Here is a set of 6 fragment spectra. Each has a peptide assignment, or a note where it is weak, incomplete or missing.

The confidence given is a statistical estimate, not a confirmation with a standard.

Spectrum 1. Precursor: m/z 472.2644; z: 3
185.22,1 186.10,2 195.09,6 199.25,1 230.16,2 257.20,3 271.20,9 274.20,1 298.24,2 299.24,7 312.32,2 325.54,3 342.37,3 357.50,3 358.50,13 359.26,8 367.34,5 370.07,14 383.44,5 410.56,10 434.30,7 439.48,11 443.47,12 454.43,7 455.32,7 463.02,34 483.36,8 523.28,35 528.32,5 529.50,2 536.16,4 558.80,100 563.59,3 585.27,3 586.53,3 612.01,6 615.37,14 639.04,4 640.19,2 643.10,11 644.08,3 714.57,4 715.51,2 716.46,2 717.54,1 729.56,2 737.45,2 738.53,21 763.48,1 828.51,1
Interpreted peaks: 185.22 y1 | 186.10 b3 | 271.20 a4 | 299.24 b4 | 370.07 y8++ | 410.56 y13+++ | 483.36 b6 | 523.28 y11++ | 528.32 y6 | 558.80 y12++ | 615.37 y13++ | 738.53 y8
Peptide: GGAIALGHPIGASGAR[+10.0083]
Reliability: strong, 90%
Mods: a heavy SILAC label on R16
Intensity explained: 54%
Neutral mass: 1413.771 Da

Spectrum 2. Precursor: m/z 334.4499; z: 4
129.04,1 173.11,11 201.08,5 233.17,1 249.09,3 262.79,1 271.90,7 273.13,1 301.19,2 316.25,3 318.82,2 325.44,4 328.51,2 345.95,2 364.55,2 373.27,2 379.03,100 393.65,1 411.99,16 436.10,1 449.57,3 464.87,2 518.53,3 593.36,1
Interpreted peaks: 173.11 a2 | 201.08 b2 | 271.90 y5++ | 301.19 y3 | 379.03 y10+++ | 411.99 y11+++
Peptide: TVVHNIELKPGK
Reliability: very strong, 99%
Mods: none
Intensity explained: 79%
Neutral mass: 1333.770 Da

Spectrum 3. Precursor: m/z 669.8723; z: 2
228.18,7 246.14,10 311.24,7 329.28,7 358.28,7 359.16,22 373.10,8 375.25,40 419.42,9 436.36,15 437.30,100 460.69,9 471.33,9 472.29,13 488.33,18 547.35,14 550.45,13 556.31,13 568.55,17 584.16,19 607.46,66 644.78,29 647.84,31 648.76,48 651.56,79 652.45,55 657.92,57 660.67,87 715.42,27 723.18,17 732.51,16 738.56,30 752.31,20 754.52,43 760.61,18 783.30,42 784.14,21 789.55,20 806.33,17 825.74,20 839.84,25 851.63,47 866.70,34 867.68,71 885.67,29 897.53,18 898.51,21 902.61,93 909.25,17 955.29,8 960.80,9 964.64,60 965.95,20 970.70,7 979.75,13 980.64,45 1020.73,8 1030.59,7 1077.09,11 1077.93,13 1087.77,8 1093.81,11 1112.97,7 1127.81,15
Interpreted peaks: 228.18 b2-H2O | 246.14 b2 | 359.16 b3 | 419.42 y5-H2O | 437.30 y5 | 472.29 b4 | 547.35 y11++ | 550.45 y6 | 607.46 y7 | 660.67 prec-H2O++ | 715.42 b6-NH3 | 732.51 b6 | 754.52 y8 | 789.55 b7 | 867.68 y9 | 902.61 b8 | 980.64 y10 | 1093.81 y11 | 1127.81 b11
Peptide: MNIILM[+15.9949]GLPGAGK[+8.0142]
Reliability: strong, 85%
Next best: M[+15.9949]NIILMGLPGAGK[+8.0142] - very weak, 15%
Mods: oxidation on M6 and a heavy SILAC label on K13
Intensity explained: 40%
Neutral mass: 1337.730 Da

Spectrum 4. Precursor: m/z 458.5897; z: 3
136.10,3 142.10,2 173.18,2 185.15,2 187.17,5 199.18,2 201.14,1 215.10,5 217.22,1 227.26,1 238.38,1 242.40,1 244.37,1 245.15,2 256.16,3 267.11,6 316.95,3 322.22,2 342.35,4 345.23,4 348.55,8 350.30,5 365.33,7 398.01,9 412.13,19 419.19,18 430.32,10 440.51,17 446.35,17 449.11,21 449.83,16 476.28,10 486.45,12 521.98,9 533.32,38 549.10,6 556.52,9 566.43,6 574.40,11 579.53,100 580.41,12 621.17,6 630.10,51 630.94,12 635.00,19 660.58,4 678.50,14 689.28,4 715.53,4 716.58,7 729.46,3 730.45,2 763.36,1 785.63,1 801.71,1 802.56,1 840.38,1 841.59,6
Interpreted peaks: 136.10 Y immonium | 185.15 y1 | 256.16 y2 | 345.23 b3-H2O | 419.19 y3 | 449.83 b8++ | 476.28 y4 | 533.32 y5 | 678.50 b6 | 841.59 b7
Peptide: K[+8.0142]IIVDTYGGYAR[+10.0083]
Reliability: very strong, 99%
Mods: a heavy SILAC label on K1 and a heavy SILAC label on R12
Intensity explained: 21%
Neutral mass: 1372.747 Da

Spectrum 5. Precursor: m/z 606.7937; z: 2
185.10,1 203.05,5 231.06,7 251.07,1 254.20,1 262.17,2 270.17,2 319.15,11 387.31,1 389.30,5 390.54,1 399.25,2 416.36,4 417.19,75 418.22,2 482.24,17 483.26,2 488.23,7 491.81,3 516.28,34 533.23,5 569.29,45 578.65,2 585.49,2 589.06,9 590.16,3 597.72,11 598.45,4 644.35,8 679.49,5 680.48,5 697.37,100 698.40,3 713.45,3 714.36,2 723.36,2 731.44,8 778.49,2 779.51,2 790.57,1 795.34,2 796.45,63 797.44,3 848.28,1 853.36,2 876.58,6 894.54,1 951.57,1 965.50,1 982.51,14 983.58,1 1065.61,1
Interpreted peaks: -
Peptide: unidentified
Neutral mass: 1211.573 Da

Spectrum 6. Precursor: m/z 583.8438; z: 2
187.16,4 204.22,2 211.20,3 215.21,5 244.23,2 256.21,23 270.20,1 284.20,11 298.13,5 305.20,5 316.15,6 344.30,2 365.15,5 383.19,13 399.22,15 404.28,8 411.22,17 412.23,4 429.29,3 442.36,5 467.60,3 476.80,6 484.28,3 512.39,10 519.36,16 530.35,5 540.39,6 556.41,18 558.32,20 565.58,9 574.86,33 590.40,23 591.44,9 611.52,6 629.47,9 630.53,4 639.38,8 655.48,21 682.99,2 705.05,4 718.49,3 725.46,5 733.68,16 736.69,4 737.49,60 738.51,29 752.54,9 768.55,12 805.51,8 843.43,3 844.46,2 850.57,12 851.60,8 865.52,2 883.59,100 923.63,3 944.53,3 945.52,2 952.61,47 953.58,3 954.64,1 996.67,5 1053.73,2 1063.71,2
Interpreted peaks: 244.23 y2 | 256.21 a2 | 284.20 b2 | 399.22 b3 | 442.36 y4 | 512.39 b4 | 556.41 y5 | 574.86 prec-H2O++ | 611.52 b5 | 655.48 y6 | 725.46 b6 | 768.55 y7 | 805.51 b7-NH3 | 865.52 y8-H2O | 883.59 y8 | 923.63 b8 | 996.67 y9
Peptide: [+57.0215]-LIDIVNPTPK
Reliability: moderate, 70%
Neutral mass: 1165.673 Da

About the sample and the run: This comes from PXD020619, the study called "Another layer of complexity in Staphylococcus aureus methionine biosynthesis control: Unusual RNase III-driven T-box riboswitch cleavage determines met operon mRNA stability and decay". Organism(s): Staphylococcus aureus subsp. aureus str. Newman. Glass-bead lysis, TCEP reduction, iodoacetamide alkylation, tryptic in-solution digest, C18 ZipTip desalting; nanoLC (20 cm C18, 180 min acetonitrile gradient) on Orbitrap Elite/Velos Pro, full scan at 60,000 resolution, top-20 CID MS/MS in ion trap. Digestion protease: trypsin. Fragment tolerance: 0.5 m/z.